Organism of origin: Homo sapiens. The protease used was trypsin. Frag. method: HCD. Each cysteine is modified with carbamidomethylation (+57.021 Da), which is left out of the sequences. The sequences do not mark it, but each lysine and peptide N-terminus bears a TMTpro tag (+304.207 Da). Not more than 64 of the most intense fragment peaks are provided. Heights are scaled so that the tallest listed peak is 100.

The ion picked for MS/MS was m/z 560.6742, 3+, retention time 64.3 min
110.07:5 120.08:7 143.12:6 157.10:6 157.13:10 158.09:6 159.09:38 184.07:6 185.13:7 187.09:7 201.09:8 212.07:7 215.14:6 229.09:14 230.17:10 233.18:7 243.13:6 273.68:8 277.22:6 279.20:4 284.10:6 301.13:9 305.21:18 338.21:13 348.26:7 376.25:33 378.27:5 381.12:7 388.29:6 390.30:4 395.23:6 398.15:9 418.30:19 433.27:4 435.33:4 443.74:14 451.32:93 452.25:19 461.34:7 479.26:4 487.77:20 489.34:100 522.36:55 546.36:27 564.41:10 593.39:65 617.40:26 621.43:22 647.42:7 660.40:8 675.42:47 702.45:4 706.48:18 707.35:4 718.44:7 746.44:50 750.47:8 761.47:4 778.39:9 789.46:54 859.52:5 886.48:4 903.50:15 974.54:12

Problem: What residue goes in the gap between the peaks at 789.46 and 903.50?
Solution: It works out to 114.04, which fits asparagine (N) (residue mass 114.04).

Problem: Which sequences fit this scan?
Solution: ALWNNALAAK - near certain, 99%

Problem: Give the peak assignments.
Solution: 157.13 internal-AL-28; 159.09 imm(W); 185.13 internal-AL; 229.09 internal-NN; 301.13 internal-WN; 305.21 intact tag; 348.26 a1; 376.25 b1; 451.32 y1; 461.34 a2; 489.34 b2; 522.36 y2; 593.39 y3; 647.42 a3; 675.42 b3; 706.48 y4; 761.47 a4; 789.46 b4; 886.48 b5-17; 903.50 b5; 974.54 b6

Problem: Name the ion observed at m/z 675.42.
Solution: m/z 675.42 is identified as b3, representing the first 3 residues (ALW), charge 1+.

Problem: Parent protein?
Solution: Ubiquitin carboxyl-terminal hydrolase 34 (USP34, Q70CQ2), residues 470 to 479.

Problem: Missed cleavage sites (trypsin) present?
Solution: No site was missed.

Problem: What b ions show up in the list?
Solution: b1, b2, b3, b4, b5 and b6.